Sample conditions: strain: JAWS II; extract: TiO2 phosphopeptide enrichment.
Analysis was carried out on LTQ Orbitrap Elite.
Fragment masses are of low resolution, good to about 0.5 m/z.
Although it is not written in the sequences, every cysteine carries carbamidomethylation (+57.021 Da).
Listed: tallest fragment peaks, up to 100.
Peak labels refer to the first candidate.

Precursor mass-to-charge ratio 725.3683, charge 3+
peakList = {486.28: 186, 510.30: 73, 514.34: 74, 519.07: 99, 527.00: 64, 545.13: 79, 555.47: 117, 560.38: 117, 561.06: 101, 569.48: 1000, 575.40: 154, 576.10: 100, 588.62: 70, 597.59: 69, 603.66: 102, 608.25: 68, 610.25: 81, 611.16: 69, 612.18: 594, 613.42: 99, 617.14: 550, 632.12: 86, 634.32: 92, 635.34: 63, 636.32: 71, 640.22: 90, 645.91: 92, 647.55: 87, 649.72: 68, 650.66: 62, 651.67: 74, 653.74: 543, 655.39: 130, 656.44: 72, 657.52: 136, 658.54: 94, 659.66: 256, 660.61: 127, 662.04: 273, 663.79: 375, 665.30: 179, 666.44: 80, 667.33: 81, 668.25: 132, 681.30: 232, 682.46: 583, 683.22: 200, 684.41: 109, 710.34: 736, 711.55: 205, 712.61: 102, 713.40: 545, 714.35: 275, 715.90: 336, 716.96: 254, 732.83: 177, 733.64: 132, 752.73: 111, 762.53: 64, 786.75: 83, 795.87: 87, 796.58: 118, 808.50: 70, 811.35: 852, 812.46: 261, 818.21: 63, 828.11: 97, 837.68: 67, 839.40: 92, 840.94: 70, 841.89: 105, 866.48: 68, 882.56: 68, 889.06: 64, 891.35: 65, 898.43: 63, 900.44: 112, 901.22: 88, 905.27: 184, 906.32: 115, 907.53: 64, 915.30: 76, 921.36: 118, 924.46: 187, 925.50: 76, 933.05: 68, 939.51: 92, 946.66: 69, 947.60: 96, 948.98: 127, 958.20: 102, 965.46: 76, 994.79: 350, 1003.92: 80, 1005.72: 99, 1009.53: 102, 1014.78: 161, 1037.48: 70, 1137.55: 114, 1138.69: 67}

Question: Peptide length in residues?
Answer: 19 residues.

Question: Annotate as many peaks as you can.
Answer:
y4	486.28
y6	710.34
y7	811.35
y8	924.46
y9	1037.48
b7	839.40
b9	1009.53
b10	1137.55
b10 2+	569.48
b12 2+	682.46
b13 2+	732.83
b17 2+	958.20
b18 2+	1014.78
y5-NH3	636.32
y7-H3PO4	713.40
b18-H3PO4 2+	965.46
y7-H3PO4 isotope	714.35
y7 isotope	812.46
y8 isotope	925.50

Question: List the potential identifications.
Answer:
#1 TPFQVEHVAQLLTGS[Phospho]PELK	high

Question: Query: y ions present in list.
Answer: y4, y6, y7, y8 and y9.

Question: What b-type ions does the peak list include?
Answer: b7, b9, b10, b12, b13, b17 and b18.